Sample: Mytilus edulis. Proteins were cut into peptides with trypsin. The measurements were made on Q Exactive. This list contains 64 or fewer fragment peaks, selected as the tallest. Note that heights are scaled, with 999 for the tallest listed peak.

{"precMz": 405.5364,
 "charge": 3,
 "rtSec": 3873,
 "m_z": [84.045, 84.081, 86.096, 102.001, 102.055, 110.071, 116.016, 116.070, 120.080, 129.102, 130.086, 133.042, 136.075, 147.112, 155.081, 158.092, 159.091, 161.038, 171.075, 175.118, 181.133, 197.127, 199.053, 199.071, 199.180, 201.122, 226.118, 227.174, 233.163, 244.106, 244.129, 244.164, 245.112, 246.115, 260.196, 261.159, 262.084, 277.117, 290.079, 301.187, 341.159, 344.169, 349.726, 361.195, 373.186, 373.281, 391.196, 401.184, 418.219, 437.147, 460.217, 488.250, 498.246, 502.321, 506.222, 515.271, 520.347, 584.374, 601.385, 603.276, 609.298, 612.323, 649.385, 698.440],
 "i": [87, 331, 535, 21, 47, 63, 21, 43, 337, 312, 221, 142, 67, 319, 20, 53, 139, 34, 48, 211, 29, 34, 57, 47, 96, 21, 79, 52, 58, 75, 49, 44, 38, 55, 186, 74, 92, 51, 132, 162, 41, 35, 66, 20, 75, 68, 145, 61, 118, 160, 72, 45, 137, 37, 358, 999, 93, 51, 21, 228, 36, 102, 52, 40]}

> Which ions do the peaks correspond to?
{"y1+ +R": 175.118, "y2+ +W": 361.195, "y3+ +G": 418.219, "y4+ +P": 515.271, "y5+ +P": 612.323, "b2+ +DK": 244.129, "b3+ +F": 391.196, "b4+ +D": 506.222, "b5+ +P": 603.276, "y1-NH3+": 158.092, "y2-NH3+": 344.169, "y4-NH3+": 498.246, "b2-H2O+": 226.118, "b3-H2O+": 373.186, "int. PG": 155.081, "int. GW": 244.106, "int. PGW": 341.159, "int. KFDP": 488.250, "imm. K-NH3": 84.081, "imm. F": 120.080, "imm. W": 159.091}

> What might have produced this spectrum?
#1 DKFDPPPGWR: near certain, 99%

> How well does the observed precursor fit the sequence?
m/z calculated: 405.5366. Resulting error: -0.5 ppm.

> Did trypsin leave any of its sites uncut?
The chain stayed uncut after K2, which makes 1.

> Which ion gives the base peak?
The peak at m/z 515.271 is y4+: the last 4 residues (PGWR), charge 1+.